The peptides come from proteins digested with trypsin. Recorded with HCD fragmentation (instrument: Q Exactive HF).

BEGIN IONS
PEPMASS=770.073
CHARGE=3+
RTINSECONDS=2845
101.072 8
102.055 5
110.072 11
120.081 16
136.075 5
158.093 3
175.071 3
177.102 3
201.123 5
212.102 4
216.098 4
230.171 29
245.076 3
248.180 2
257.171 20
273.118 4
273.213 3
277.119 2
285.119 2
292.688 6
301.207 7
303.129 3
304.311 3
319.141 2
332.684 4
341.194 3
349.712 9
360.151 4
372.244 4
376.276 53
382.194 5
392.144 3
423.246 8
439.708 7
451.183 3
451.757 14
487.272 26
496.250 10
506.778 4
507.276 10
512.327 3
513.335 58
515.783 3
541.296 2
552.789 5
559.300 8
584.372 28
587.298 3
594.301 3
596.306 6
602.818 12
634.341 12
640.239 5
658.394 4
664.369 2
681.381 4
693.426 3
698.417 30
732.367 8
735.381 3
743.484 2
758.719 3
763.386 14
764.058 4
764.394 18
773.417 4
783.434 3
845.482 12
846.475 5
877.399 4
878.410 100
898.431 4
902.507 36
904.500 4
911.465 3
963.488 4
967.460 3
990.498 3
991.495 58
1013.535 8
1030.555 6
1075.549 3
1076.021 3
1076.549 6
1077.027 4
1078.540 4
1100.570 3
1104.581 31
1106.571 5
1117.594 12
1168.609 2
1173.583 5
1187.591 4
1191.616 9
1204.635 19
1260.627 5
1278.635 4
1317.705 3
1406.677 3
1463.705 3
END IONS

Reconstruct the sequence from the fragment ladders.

For precursor m/z 770.073 and charge 3+: neutral mass 2307.197 Da.

y series (read from the C-terminus; start 19.018, water plus a proton):
y1 376.276: +357.258 = K(+229.16)
y2 513.335: +137.059 = H
y3 584.372: +71.037 = A
y4 698.417: +114.045 = N
y5 845.482: +147.065 = F
y6 902.507: +57.025 = G
y7 1030.555: +128.048 = Q
y8 1117.594: +87.039 = S
y9 1204.635: +87.041 = S
y10 1317.705: +113.070 = L/I
What is left from the last y ion to MH+: 990.50 = an unresolved gap

The b-ion series, read from the N-terminus, with a start of 1.007 (one proton):
b1 301.207: +300.200 = A with the terminal +229.16
b2 372.244: +71.037 = A
b3 487.272: +115.028 = D
b4 634.341: +147.069 = F
b5 763.386: +129.045 = E
b6 878.410: +115.024 = D
b7 991.495: +113.085 = L/I
b8 1104.581: +113.086 = L/I
b9 1191.616: +87.035 = S
b10 1278.635: +87.019 = S
b12 1463.705: +185.070 = a gap that may be A + N, or G + Q (this step gives no order)

Matched to [TMT6plex]-AADFEDLLSSQGFNAHK[TMT6plex], 2307.190 Da calc. The ladders do not distinguish L from I.

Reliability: 99%
Interpreted peaks: 376.276 (y1), 513.335 (y2), 257.171 (y2^2+), 584.372 (y3), 292.688 (y3^2+), 698.417 (y4), 349.712 (y4^2+), 845.482 (y5), 423.246 (y5^2+), 902.507 (y6), 451.757 (y6^2+), 1030.555 (y7), 515.783 (y7^2+), 1117.594 (y8), 559.300 (y8^2+), 1204.635 (y9), 602.818 (y9^2+), 1317.705 (y10), 773.417 (y12^2+), 911.465 (y14^2+), 301.207 (b1), 372.244 (b2), 487.272 (b3), 634.341 (b4), 763.386 (b5), 878.410 (b6), 991.495 (b7), 1104.581 (b8), 1191.616 (b9), 1278.635 (b10), 1463.705 (b12), 681.381 (y4-NH3), 341.194 (y4-NH3^2+), 1013.535 (y7-NH3), 507.276 (y7-NH3^2+), 1100.570 (y8-NH3), 1187.591 (y9-NH3), 594.301 (y9-NH3^2+), 1173.583 (b9-H2O), 1260.627 (b10-H2O), 273.213 (a1), 764.058 (p-H2O^3+), 764.394 (p-NH3^3+), 175.071 (int(SS)), 201.123 (int(LS)), 216.098 (int(SQ)), 245.076 (int(ED)), 273.118 (int(SQG)), 277.119 (int(FE)), 285.119 (int(SSQ-H2O)), 303.129 (int(SSQ)), 319.141 (int(GFN)), 360.151 (int(SSQG)), 392.144 (int(DFE)), 101.072 (imm Q), 102.055 (imm E), 110.072 (imm H), 120.081 (imm F), 230.171 (whole tag)